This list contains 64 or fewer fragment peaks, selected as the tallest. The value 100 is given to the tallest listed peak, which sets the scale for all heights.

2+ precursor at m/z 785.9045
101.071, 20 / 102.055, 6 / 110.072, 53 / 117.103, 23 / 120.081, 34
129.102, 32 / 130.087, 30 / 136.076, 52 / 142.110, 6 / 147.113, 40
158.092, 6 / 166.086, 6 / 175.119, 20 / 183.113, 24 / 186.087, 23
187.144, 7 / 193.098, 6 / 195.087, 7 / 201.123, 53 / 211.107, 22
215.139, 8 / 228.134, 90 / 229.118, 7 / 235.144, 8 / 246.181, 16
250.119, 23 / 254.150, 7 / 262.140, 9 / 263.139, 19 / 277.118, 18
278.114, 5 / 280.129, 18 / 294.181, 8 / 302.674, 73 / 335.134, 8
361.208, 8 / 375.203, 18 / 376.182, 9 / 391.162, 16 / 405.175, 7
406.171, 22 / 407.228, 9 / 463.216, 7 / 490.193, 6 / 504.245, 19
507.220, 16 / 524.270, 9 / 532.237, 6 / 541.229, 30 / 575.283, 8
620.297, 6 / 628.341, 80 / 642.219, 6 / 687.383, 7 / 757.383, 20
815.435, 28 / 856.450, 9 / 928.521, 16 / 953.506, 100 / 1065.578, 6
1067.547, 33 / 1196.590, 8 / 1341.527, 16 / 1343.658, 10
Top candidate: VQFENPVEPEQVR (0.90)
Modified residues: none | Mass error: +10.0 ppm | Intensity explained: 39% | Bond coverage: 8 of 12 | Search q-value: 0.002 | Order taken from the database: V1-Q2, P9-V12
Fragment assignments:
101.071, 20 "imm(Q)" / 102.055, 6 "imm(E)" / 110.072, 53 "?" / 117.103, 23 "?" / 120.081, 34 "imm(F)"
129.102, 32 "?" / 130.087, 30 "?" / 136.076, 52 "?" / 142.110, 6 "?" / 147.113, 40 "?"
158.092, 6 "y1-NH3" / 166.086, 6 "?" / 175.119, 20 "y1" / 183.113, 24 "?" / 186.087, 23 "?"
187.144, 7 "?" / 193.098, 6 "?" / 195.087, 7 "?" / 201.123, 53 "?" / 211.107, 22 "b2-NH3"
215.139, 8 "?" / 228.134, 90 "b2" / 229.118, 7 "?" / 235.144, 8 "?" / 246.181, 16 "?"
250.119, 23 "?" / 254.150, 7 "?" / 262.140, 9 "?" / 263.139, 19 "?" / 277.118, 18 "?"
278.114, 5 "?" / 280.129, 18 "?" / 294.181, 8 "?" / 302.674, 73 "?" / 335.134, 8 "?"
361.208, 8 "?" / 375.203, 18 "b3" / 376.182, 9 "?" / 391.162, 16 "int. FEN" / 405.175, 7 "int. QFE"
406.171, 22 "?" / 407.228, 9 "?" / 463.216, 7 "?" / 490.193, 6 "?" / 504.245, 19 "b4"
507.220, 16 "?" / 524.270, 9 "?" / 532.237, 6 "?" / 541.229, 30 "?" / 575.283, 8 "?"
620.297, 6 "?" / 628.341, 80 "y5" / 642.219, 6 "?" / 687.383, 7 "?" / 757.383, 20 "y6"
815.435, 28 "?" / 856.450, 9 "y7" / 928.521, 16 "?" / 953.506, 100 "y8" / 1065.578, 6 "?"
1067.547, 33 "y9" / 1196.590, 8 "y10" / 1341.527, 16 "?" / 1343.658, 10 "y11"

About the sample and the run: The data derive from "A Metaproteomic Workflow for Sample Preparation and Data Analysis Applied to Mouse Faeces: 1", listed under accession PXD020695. Sample details: organism: mouse gut metagenome; material: faeces. Enzymatic digestion was performed using trypsin. Acquisition details: instrument Q Exactive HF, fragmentation HCD.